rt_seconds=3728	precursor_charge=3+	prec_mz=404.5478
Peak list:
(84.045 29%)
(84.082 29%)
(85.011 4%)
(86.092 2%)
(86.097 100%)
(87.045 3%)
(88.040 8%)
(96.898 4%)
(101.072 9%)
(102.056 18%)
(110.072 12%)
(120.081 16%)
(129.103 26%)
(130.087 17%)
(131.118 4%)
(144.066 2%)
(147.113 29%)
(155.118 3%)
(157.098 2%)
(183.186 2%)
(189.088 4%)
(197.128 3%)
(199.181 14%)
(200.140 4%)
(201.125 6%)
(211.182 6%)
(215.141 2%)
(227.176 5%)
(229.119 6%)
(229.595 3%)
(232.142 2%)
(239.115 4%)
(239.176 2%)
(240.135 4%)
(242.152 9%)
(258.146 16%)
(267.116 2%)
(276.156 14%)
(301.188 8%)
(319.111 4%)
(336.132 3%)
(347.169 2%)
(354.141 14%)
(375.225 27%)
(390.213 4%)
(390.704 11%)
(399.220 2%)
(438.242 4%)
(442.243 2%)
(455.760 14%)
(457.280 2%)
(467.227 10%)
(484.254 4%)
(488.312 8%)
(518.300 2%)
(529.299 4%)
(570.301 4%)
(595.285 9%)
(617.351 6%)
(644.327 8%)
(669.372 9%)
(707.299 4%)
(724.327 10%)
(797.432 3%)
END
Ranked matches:
1. DTHIQEIVEK: secure, 99%
PTMs: none
Monoisotopic mass: 1210.6194 Da
Error: +1.8 ppm
Intensity explained: 70%
Protein match: Nicotinamide/nicotinic acid mononucleotide adenylyltransferase 3 (Nmnat3, Q99JR6)
Protein's organism: Mus musculus
Neutral mass: 1210.622 Da
Order not shown by the fragments: D1-H3
Peak labels: 86.097 imm. L/I, 84.045 imm. E-H2O, 147.113 y1+, 84.082 imm. K-NH3, 375.225 y3+, 129.103 y1-H2O+, 102.056 imm. E, 130.087 y1-NH3+, 258.146 y2-H2O+, 276.156 y2+, 354.141 b3+, 110.072 imm. H, 724.327 b6+, 467.227 b4+, 595.285 b5+, 242.152 internal IQ, 101.072 imm. Q, 88.040 a1+, 488.312 y4+, 229.119 internal VE, 201.125 internal VE-CO, 617.351 y5+, 239.115 internal TH, 707.299 b6-NH3+, 189.088 a2+, 336.132 b3-H2O+

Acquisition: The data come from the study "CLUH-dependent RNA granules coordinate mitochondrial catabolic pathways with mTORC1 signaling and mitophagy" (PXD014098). Sample origin: Mus musculus. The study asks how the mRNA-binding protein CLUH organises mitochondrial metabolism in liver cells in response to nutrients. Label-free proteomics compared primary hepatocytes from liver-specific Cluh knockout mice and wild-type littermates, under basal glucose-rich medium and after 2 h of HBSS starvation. Recorded for this sample: material: primary hepatocytes; genotype: liver-specific Cluh knockout. Proteins were cut into peptides with trypsin. The spectra come from Q Exactive, and fragmentation was by HCD.